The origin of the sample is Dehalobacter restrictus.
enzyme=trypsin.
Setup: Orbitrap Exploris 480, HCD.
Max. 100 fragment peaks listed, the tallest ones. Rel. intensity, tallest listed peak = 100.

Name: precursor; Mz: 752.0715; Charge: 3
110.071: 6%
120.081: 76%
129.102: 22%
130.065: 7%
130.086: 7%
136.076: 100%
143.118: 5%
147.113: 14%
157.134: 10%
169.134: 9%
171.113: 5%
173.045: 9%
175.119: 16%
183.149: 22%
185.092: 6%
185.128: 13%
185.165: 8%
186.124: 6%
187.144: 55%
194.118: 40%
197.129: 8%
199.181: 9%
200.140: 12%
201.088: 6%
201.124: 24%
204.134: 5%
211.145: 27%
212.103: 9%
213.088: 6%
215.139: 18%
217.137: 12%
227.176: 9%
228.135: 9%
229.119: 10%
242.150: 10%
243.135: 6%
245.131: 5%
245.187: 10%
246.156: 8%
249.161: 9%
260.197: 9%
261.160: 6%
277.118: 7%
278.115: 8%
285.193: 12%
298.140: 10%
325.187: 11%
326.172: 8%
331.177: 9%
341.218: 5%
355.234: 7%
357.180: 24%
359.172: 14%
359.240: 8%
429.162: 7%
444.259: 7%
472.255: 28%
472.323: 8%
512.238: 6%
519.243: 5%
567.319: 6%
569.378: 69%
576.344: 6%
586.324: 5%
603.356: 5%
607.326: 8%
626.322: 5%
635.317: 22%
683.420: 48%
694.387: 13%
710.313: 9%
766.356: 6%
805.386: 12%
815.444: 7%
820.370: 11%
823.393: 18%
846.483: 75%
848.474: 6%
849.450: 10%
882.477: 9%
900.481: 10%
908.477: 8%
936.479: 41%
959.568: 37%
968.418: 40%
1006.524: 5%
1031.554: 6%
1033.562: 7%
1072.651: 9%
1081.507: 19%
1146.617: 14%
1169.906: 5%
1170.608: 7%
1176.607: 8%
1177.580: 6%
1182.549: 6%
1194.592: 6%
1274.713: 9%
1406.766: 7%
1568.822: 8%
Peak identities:
y1: 175.119
y2: 246.156
y3: 359.240
y4: 472.323
y5: 569.378
y5++: 285.193
y6: 683.420
y7: 846.483
y8: 959.568
y9: 1072.651
y11: 1274.713
y13: 1568.822
b2: 215.139
b8: 849.450
b11: 1182.549
b2-H2O: 197.129
a2: 187.144
int(IA-CO): 157.134
int(LP-CO): 183.149
int(IA): 185.128
int(IL-CO): 199.181
int(DI-CO): 201.124
int(LP): 211.145
int(NP): 212.103
int(IL): 227.176
int(DI): 229.119
int(FL): 261.160
int(YN): 278.115
int(NPI): 325.187
int(PGGF): 359.172
int(PGGFL): 472.255
int(PGGFLY): 635.317
Imm-F: 120.081
Imm-Y: 136.076
Top candidate: TLPGGFLYMSDILYNPIIAR
Conf.: firm, 99%
Chemical formula: C106H164N24O28S | Calculated monoisotopic mass: 2253.1868 Da | Mass error: +2.6 ppm | Matched intensity: 55% | Bonds covered: 13 of 19 | Protein match: Pur operon repressor (purR, A0A857DEY4) | Organism: Dehalobacter restrictus | Precursor neutral mass: 2253.193 Da | Order not shown by the fragments: T1-L2, P3-L7, S10-D11